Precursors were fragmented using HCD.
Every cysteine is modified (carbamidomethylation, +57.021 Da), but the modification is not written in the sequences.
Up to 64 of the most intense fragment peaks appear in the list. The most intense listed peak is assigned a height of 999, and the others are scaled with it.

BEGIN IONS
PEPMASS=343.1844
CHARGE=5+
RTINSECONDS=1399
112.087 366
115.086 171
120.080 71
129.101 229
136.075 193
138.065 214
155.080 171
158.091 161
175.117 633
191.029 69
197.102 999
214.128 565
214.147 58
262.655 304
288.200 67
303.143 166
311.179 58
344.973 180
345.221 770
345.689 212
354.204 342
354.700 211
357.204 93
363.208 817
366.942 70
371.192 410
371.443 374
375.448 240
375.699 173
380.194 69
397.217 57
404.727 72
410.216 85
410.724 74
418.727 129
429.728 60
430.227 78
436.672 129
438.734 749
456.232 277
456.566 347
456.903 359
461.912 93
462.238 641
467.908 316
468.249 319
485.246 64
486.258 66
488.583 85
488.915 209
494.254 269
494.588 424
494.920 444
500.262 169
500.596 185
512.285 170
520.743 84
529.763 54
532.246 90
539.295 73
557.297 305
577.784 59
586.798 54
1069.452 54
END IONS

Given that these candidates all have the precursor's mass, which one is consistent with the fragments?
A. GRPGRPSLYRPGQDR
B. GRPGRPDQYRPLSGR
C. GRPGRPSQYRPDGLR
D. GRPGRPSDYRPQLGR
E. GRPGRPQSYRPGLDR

It's C: GRPGRPSQYRPDGLR. The counts of b and y ions that match are 7 for A, 6 for B, 14 for C, 9 for D and 10 for E.

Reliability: firm, 99%
Peaks accounted for: 112.087 is imm R-NH3; 136.075 is imm Y; 155.080 is internal-PG; 158.091 is y1-NH3; 175.117 is y1; 197.102 is b2-NH3; 214.128 is b2; 262.655 is b5 2+; 288.200 is y2; 311.179 is b3; 345.221 is y3; 345.689 is b7-H2O 2+; 354.700 is b7 2+; 357.204 is y6 2+; 410.216 is b8-NH3 2+; 418.727 is b8 2+; 429.728 is y7-H2O 2+; 430.227 is y7-NH3 2+; 438.734 is y7 2+; 456.566 is b12 3+; 456.903 is b12 3+ 13C; 467.908 is y12 3+; 494.254 is y8-NH3 2+; 500.262 is b9 2+; 532.246 is internal-YRPD; 539.295 is y5-H2O; 557.297 is y5